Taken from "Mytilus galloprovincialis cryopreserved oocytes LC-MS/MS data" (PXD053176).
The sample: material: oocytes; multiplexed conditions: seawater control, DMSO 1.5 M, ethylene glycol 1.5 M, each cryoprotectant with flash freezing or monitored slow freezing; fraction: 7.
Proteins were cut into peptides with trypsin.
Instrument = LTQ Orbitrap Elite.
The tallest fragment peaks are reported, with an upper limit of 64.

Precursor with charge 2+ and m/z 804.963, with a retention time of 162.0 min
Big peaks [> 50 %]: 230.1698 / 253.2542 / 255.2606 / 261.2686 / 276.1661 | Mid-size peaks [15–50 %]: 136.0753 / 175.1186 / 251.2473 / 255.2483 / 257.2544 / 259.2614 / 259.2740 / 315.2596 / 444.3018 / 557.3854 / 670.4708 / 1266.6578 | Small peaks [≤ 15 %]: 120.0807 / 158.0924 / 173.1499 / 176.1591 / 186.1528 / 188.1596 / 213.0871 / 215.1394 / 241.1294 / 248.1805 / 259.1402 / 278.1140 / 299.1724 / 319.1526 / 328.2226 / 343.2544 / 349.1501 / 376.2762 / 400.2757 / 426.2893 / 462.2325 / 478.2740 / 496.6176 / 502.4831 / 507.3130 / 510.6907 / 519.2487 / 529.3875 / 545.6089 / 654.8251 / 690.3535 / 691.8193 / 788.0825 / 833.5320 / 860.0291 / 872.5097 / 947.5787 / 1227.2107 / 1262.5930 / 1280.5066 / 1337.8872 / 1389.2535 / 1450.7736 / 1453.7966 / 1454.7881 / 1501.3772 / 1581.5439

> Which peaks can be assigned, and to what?
* 136.0753 = imm(Y)
* 158.0924 = y1-NH3+
* 175.1186 = y1+
* 230.1698 = cleaved tag
* 259.1402 = y2-NH3+
* 276.1661 = y2+
* 299.1724 = internal NAL
* 315.2596 = a1+
* 328.2226 = internal TLI
* 343.2544 = b1+
* 349.1501 = internal YNA
* 426.2893 = b2-H2O+
* 444.3018 = b2+
* 462.2325 = internal IYNA
* 529.3875 = a3+
* 557.3854 = b3+
* 670.4708 = b4+
* 833.5320 = b5+
* 947.5787 = b6+
* 1266.6578 = y11+

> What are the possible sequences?
[+229.1629]-ITLIYNALSDTR
Confidence: almost certain, 99%

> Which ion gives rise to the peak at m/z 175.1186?
m/z 175.1186 is labelled y1+, which refers to the last residue (R), charge 1+.

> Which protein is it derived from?
Methyltransferase FkbM domain-containing protein (MGAL_10B079460, A0A8B6DT32), residues 1557 to 1568 (shared; other genes: 1).

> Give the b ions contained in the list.
b1, b2, b3, b4, b5 and b6.